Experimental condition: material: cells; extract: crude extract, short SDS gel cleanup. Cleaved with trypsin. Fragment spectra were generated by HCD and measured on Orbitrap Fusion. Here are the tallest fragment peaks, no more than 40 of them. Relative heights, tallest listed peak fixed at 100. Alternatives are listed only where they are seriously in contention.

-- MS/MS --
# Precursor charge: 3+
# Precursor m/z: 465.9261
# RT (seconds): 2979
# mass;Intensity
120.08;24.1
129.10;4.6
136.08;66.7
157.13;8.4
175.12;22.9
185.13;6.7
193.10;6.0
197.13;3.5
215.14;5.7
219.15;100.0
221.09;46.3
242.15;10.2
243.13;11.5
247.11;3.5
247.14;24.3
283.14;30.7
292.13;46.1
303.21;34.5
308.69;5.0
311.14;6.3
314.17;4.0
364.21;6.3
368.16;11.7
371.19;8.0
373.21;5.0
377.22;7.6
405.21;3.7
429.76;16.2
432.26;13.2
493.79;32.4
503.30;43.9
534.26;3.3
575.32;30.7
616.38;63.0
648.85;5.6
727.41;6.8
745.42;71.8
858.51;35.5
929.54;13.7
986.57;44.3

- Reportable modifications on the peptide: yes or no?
  No, none.

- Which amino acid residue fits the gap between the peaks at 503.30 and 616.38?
  The step is 113.08; leucine or isoleucine (L/I) has residue mass 113.08 and matches it.

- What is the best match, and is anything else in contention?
  VFYGALELAEKR (prob. 99%)

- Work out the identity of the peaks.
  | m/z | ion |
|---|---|
| 219.15 | a2 |
| 745.42 | y6 |
| 136.08 | immonium Y |
| 616.38 | y5 |
| 221.09 | int(YG) |
| 292.13 | int(YGA) |
| 986.57 | y9 |
| 503.30 | y4 |
| 858.51 | y7 |
| 303.21 | y2 |
| 493.79 | y9^2 |
| 283.14 | int(FY-CO) |
| 575.32 | y10^2 |
| 247.14 | b2 |
| 120.08 | immonium F |
| 175.12 | y1 |
| 429.76 | y7^2 |
| 929.54 | y8 |
| 432.26 | y3 |
| 368.16 | int(FYG) |
| 243.13 | int(LE) |
| 242.15 | int(GAL) |
| 157.13 | int(AL-CO) |
| 371.19 | int(GALE) |
| 727.41 | y6-H2O |
| 185.13 | int(AL) |
| 311.14 | int(FY) |
| 364.21 | y6-H2O^2 |
| 193.10 | int(YG-CO) |
| 215.14 | int(LE-CO) |
| 648.85 | y11^2 |
| 373.21 | y6^2 |
| 308.69 | y5^2 |
| 314.17 | int(ALE) |
| 405.21 | int(YGAL) |

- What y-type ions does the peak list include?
  y1, y2, y3, y4, y5, y6, y7, y8, y9, y10 and y11.

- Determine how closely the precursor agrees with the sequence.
  The m/z calculates to 465.9259, so the error is +0.5 ppm.